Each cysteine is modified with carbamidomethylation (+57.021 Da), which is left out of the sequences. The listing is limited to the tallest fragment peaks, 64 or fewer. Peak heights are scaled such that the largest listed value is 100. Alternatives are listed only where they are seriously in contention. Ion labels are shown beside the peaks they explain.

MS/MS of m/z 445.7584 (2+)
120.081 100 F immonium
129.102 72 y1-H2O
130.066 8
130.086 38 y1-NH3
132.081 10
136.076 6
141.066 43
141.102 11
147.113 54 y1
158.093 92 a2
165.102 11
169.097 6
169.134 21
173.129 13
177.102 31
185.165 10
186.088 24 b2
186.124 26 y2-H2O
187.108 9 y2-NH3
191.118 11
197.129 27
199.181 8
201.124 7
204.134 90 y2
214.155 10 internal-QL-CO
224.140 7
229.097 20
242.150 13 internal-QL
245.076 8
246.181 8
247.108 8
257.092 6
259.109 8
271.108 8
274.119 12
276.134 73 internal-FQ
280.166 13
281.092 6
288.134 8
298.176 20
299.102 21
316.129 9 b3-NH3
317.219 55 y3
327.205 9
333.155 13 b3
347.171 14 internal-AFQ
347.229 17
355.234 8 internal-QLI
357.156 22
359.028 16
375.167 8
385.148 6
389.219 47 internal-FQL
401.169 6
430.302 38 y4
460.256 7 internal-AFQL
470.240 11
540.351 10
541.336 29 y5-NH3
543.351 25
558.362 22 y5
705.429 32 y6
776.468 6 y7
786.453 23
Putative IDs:
- NAFQLIGK (0.99)
Molecular formula: C41H67N11O11 | Explained intensity: 62% | Bond coverage: 7 of 7

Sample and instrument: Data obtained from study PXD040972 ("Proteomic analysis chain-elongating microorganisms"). Sample details: organism: Clostridium kluyveri-dominated enrichment culture; material: cell pellet; medium: mineral medium. Enzyme: trypsin. The instrument in this experiment was Q Exactive; ions were fragmented by HCD.